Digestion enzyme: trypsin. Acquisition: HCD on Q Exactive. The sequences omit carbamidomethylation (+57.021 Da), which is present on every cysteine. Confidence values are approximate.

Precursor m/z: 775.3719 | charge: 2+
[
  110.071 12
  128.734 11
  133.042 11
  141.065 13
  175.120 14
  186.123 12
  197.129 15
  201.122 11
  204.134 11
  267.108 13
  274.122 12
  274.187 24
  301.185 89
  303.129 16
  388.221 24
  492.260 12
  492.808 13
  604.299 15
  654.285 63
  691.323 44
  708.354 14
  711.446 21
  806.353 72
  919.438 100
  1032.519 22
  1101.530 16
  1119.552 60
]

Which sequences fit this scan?
- GTGSQSILDSSESPGK | 0.99

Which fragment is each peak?
* 204.134 = y2
* 301.185 = y3
* 388.221 = y4
* 604.299 = y6
* 691.323 = y7
* 806.353 = y8
* 919.438 = y9
* 1032.519 = y10
* 1119.552 = y11
* 303.129 = b4
* 186.123 = y2-H2O
* 1101.530 = y11-H2O
* 141.065 = b2-H2O
* 201.122 = int. SI

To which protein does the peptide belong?
Dynein axonemal intermediate chain 4 (TRIADDRAFT_29402, B3S4S9, Trichoplax adhaerens), residues 323 to 338.

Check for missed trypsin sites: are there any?
There are none.

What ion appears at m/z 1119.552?
m/z: 1119.552 | Ion: y11 | Description: the last 11 residues (SILDSSESPGK), charge 1+

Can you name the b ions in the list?
b4.